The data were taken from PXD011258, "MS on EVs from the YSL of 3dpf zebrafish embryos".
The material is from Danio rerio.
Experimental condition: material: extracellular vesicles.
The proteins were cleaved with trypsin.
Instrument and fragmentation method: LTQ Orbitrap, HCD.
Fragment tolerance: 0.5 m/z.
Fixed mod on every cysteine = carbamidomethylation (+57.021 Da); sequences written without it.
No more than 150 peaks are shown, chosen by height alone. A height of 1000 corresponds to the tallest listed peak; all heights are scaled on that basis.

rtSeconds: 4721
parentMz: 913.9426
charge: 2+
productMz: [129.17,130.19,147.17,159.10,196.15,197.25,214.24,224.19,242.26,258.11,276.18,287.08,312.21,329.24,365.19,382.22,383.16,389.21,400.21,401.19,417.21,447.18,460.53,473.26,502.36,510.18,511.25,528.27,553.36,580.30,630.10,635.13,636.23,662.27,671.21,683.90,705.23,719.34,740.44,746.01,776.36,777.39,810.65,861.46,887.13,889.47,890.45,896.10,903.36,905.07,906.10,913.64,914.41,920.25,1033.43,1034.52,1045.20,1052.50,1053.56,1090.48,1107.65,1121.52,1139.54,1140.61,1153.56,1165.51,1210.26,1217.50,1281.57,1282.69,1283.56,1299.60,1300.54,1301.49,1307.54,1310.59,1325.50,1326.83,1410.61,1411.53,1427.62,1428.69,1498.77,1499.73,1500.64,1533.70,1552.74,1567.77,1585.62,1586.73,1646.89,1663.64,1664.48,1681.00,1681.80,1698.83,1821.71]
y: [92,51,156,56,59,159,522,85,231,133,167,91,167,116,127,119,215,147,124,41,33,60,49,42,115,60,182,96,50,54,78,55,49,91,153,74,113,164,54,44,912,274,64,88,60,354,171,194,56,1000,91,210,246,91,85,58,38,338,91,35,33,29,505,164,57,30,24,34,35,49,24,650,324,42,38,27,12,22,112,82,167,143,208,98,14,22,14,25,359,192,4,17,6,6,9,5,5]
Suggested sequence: QLSAQCSYIGGCLLEK
Certainty: very strong, 99%
Mods: only the fixed ones
Molecular formula: C77H127N21O26S2
Calculated monoisotopic mass: 1825.8703 Da
Mass error: +0.2 ppm
Bond coverage: 15 of 15
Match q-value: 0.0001
Protein: Sarcalumenin (srl, A0AUR2)
Taxon: Danio rerio
Neutral mass: 1825.871 Da
Residues the ladder does not order: none
Ions assigned: 147.17 y1, 214.24 a2, 224.19 b2-H2O, 242.26 b2, 258.11 y2-H2O, 276.18 y2, 312.21 b3-NH3, 329.24 b3, 382.22 b4-H2O, 383.16 b4-NH3, 389.21 y3, 400.21 b4, 401.19 b4 13C, 502.36 y4, 510.18 b5-H2O, 511.25 b5-NH3, 528.27 b5, 662.27 y5, 671.21 b6-NH3, 719.34 y6, 776.36 y7, 777.39 y7 13C, 889.47 y8, 890.45 y8 13C, 905.07 precursor-H2O 2+, 1033.43 b9-H2O, 1052.50 y9, 1053.56 y9 13C, 1090.48 b10-H2O, 1121.52 y10-H2O, 1139.54 y10, 1140.61 y10 13C, 1165.51 b11, 1281.57 y11-H2O, 1282.69 y11-NH3, 1283.56 y11-NH3 13C, 1299.60 y11, 1300.54 y11 13C, 1307.54 b12-H2O, 1325.50 b12, 1410.61 y12-NH3 or a13, 1427.62 y12, 1428.69 y12 13C, 1498.77 y13, 1499.73 y13 13C, 1533.70 b14-H2O, 1567.77 y14-H2O, 1585.62 y14, 1586.73 y14 13C, 1663.64 b15-NH3, 1664.48 b15-NH3 13C, 1681.80 y15-NH3, 1698.83 y15